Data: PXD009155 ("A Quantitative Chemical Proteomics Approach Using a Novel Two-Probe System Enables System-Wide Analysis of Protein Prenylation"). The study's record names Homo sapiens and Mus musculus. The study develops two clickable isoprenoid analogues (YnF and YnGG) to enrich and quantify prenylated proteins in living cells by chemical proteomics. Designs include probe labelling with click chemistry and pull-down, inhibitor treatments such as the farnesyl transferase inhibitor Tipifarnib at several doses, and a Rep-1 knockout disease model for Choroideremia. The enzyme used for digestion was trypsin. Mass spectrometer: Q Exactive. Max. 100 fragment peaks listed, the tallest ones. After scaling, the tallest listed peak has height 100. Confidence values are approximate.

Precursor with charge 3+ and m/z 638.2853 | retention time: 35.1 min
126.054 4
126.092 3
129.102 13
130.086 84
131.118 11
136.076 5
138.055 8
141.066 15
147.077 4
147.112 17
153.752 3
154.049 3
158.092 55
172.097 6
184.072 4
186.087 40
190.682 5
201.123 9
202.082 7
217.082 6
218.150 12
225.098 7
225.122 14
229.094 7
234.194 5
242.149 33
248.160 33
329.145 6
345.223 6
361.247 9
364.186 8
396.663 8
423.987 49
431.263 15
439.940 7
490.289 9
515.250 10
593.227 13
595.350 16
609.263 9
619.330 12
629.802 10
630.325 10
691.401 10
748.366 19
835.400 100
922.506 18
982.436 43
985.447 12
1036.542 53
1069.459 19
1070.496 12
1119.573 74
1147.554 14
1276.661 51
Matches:
1) NATDLQNSSM(ox)SEEELTK	near certain
Formula: C75H125N21O35S
Theoretical neutral mass: 1911.8368 Da
Explained intensity: 50%
Bonds covered: 11 of 16
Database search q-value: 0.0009
Source protein: Peroxisomal biogenesis factor 19 (PEX19, P40855)
Location: 139-155
Organism: Homo sapiens
Labelled peaks: 129.102 -> y(1)-H2O | 130.086 -> y(1)-NH3 | 147.112 -> y(1) | 158.092 -> a(2) | 184.072 -> int(NS-H2O) | 186.087 -> b(2) | 202.082 -> int(NS) | 217.082 -> int(TD) | 242.149 -> int(LQ) | 248.160 -> y(2) | 361.247 -> y(3) | 490.289 -> y(4) | 515.250 -> b(5) | 619.330 -> y(5) | 748.366 -> y(6) | 835.400 -> y(7) | 982.436 -> y(8) | 1069.459 -> y(9)